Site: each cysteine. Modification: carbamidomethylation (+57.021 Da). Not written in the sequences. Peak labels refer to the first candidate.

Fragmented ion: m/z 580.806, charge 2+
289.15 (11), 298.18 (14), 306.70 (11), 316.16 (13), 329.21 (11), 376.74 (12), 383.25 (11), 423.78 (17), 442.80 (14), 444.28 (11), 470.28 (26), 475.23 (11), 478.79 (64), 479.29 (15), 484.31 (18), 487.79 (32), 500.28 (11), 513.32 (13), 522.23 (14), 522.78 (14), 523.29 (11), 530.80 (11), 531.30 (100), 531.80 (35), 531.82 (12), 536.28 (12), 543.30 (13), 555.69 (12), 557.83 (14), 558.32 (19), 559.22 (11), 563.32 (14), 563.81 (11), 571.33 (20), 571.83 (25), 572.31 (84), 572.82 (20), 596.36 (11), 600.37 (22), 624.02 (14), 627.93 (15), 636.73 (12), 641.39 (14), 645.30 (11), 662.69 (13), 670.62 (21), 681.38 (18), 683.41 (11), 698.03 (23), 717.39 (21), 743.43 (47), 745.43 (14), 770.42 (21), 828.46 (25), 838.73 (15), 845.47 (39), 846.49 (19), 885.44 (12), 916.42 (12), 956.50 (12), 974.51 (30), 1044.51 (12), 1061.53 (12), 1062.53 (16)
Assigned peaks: y5+ at 717.39 | y6+ at 845.47 | y7+ at 974.51 | y7++ at 487.79 | y8+ at 1061.53 | y8++ at 531.30 | b3+ at 316.16 | b4+ at 444.28 | b5+ at 600.37 | b7+ at 828.46 | b8+ at 956.50 | y4-H2O+ at 543.30 | y8-NH3+ at 1044.51 | b3-H2O+ at 298.18 | b6-H2O+ at 681.38 | b8++ or y7-H2O++ at 478.79 | prec-H2O++ at 571.83 | y6+ 13C at 846.49
Proposed peptide: VSEKRVEQW
Confidence: 99%
Runners-up: nothing close
Molecular formula: C51H81N15O16
Share of listed intensity explained: 38%
Backbone bonds with an ion: 7 of 8
From protein: Carbonyl reductase [NADPH] 1 (CBR1, P16152)
Protein's organism: Homo sapiens
Measured neutral mass: 1159.597 Da
Residues the ladder does not order: V6-E7

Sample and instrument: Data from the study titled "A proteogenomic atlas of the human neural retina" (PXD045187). Organism of origin: Homo sapiens. Experimental condition: material: neural retina; clinical group: healthy (no visual impairment). Digestion was done with chymotrypsin. For these measurements the instrument was timsTOF Pro 2. Low-resolution MS/MS; allow 0.5 m/z on fragment masses.